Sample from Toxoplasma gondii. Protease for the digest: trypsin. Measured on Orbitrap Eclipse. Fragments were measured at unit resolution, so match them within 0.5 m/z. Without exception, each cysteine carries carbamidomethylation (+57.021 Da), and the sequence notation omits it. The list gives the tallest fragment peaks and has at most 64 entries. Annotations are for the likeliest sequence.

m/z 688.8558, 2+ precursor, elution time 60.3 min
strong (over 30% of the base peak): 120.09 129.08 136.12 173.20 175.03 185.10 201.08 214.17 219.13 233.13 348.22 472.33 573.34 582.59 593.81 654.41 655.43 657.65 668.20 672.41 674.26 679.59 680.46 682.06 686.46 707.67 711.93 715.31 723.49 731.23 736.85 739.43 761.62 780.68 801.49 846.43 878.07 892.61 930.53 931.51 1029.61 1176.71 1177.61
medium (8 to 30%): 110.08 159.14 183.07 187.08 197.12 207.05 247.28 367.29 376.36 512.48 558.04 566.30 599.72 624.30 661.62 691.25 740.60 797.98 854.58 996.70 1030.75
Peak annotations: 472.33 [y4], 573.34 [y5], 686.46 [y6], 801.49 [y7], 930.53 [y8], 1029.61 [y9], 1176.71 [y10], 201.08 [b2], 348.22 [b3], 691.25 [b6], 183.07 [b2-H2O], 173.20 [a2], 120.09 [F immonium], 931.51 [y8 isotope], 1030.75 [y9 isotope], 1177.61 [y10 isotope]
Top hit: TVFVEDLTPAER - 0.99
Calculated monoisotopic mass: 1375.6983 Da
Error: -0.9 ppm
Species: Toxoplasma gondii
Stretches of unproven order: T1-V2, P9-R12